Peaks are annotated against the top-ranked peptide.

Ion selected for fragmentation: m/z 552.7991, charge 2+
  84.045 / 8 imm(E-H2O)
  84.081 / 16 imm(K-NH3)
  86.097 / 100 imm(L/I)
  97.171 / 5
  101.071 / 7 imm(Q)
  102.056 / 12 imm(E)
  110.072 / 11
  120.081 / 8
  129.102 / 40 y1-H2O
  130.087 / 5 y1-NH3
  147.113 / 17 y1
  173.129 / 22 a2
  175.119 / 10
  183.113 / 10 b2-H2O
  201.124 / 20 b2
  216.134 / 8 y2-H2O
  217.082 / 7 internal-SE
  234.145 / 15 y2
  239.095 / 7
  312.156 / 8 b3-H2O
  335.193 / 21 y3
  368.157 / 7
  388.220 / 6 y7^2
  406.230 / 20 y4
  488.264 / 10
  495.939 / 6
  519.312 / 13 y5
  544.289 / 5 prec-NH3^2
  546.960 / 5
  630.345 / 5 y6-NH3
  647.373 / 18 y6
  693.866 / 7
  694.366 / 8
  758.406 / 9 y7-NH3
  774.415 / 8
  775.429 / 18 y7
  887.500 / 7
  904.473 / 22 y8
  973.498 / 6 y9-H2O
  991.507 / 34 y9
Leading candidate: LSEQQLATSK
Certainty: high
Chemical formula: C46H81N13O18
Precursor error: +1.3 ppm
Share of listed intensity explained: 83%
Bonds covered: 9 of 9
Protein's organism: Drosophila melanogaster
Precursor neutral mass: 1103.584 Da
Residues whose order the peaks leave open: none

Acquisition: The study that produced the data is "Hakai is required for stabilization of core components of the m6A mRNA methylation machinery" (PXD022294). Organism of origin: Drosophila melanogaster. Recorded for this sample: strain: S2R+; material: cells; genotype: control knockdown (lacZ dsRNA). Protease for the digest: trypsin. Data were collected with HCD fragmentation on Q Exactive Plus.